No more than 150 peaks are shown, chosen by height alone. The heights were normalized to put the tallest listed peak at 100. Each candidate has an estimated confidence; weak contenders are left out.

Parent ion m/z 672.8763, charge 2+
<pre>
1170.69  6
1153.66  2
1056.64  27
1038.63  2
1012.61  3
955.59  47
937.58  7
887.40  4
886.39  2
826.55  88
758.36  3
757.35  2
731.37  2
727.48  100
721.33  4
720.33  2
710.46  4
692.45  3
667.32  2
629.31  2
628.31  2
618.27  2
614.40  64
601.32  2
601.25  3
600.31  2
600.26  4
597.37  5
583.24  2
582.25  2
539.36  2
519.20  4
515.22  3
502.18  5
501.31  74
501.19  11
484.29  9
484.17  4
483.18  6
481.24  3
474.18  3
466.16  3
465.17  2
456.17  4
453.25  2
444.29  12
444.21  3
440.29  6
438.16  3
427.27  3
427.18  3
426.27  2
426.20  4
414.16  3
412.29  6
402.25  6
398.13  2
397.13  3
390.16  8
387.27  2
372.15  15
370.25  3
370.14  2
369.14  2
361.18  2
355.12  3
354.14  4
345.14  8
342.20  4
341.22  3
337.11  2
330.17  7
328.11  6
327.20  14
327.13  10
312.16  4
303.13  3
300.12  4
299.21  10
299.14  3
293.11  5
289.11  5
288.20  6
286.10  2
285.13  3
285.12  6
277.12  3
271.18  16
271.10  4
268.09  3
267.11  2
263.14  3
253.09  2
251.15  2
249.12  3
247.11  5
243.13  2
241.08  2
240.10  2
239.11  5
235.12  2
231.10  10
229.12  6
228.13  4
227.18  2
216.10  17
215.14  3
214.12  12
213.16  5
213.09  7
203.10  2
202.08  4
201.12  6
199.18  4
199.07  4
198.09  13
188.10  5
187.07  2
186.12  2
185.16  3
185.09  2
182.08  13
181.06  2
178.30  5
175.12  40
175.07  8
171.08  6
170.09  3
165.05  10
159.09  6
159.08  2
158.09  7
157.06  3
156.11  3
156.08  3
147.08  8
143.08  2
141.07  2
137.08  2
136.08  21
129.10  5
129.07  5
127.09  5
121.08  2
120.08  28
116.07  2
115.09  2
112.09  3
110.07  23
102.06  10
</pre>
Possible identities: {"SSNTEVLIGGVLR": "near certain"}
Modified residues: none | Elemental formula: C57H101N17O20 | Calculated mass: 1343.7409 Da | Error: -2.1 ppm | Backbone bonds with an ion: 11 of 12 | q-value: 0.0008 | Protein's organism: Scylla paramamosain | Termini: one end was not made by the enzyme | Residues the ladder does not order: none
Fragment annotation: 727.48: y7 | 826.55: y8 | 501.31: y5 | 614.40: y6 | 955.59: y9 | 175.12: y1 | 1056.64: y10 | 216.10: int NT | 271.18: y2-NH3 | 372.15: b4-H2O | 327.20: int IGGV | 198.09: int NT-H2O | 214.12: int GGV | 444.29: y4 | 501.19: b5-H2O | 327.13: int NTE-H2O | 102.06: imm E | 231.10: int TE | 484.29: y5-NH3 | 175.07: b2 | 147.08: a2 | 390.16: b4 | 345.14: int NTE | 330.17: int TEV | 158.09: y1-NH3 | 213.09: int TE-H2O | 937.58: y9-H2O | 288.20: y2 | 285.12: int SNT-H2O | 229.12: int EV | 1170.69: y11 | 201.12: int EV-CO | 213.16: int VL | 289.11: b3 | 188.10: int NT-CO | 597.37: y6-NH3 | 502.18: b5-NH3 | 228.13: int IGG | 202.08: int SN | 271.10: b3-H2O | 600.26: b6-H2O | 312.16: int TEV-H2O | 519.20: b5 | 710.46: y7-NH3 | 342.20: int EVL | 199.18: int LI-CO | 157.06: b2-H2O | 444.21: int NTEV | 303.13: int SNT | 112.09: imm R-NH3 | 341.22: int LIGG | 185.16: int VL-CO | 370.25: y3-NH3 | 601.25: b6-NH3 | 427.27: y4-NH3 | 227.18: int LI | 1153.66: y11-NH3 | 1038.63: y10-H2O | 387.27: y3 | 203.10: int TE-CO | 618.27: b6

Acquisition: Origin (species): Scylla paramamosain. Enzyme used for proteolysis: trypsin. Spectra were recorded on Orbitrap Fusion Lumos using HCD fragmentation.